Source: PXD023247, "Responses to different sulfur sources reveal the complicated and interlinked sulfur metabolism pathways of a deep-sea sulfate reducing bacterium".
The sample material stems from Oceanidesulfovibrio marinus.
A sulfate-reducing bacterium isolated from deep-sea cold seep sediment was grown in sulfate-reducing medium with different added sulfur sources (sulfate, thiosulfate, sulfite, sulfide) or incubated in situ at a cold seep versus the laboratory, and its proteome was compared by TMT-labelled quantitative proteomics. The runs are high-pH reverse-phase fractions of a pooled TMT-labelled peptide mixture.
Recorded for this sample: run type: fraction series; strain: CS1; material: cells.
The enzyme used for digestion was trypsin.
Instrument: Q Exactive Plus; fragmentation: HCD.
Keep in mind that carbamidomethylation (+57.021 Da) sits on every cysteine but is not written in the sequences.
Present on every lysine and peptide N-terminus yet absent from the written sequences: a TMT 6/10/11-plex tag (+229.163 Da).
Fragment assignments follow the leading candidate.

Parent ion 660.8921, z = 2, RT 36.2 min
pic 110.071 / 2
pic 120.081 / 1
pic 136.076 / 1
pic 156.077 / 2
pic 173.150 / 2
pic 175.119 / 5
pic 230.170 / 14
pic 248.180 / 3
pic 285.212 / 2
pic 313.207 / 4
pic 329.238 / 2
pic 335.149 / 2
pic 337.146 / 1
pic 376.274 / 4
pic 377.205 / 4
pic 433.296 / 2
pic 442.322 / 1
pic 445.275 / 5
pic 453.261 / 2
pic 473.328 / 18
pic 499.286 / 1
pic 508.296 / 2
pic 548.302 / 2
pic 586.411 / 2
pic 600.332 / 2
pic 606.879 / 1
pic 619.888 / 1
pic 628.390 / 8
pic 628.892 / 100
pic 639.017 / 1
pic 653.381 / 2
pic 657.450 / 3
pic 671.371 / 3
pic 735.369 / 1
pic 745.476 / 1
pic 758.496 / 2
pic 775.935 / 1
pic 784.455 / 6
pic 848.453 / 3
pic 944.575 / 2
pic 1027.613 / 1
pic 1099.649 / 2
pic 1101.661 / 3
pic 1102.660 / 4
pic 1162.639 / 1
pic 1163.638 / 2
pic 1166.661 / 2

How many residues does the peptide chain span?
Its length is 7 residues.

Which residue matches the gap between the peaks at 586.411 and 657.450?
Gap 71.039: alanine (A), residue mass 71.037.

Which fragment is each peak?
{"y1 +K": 376.274, "y2 +P": 473.328, "y3 +L": 586.411, "y4 +A": 657.450, "y5 +T": 758.496, "y6 +W": 944.575, "b1 +M(ox)": 377.205, "b4 +WTA": 735.369, "b5 +L": 848.453, "b2-CH4SO": 499.286, "b3-CH4SO": 600.332, "b4-CH4SO": 671.371, "b5-CH4SO": 784.455, "p-CH4SO++": 628.892, "intact tag": 230.170}

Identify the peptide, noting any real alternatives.
M(ox)WTALPK
ID confidence: 99%

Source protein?
Tetratricopeptide repeat-containing protein (E8L03_15715, A0ABX6NJ99), residues 428 to 434; it is shared, with other genes numbering 1.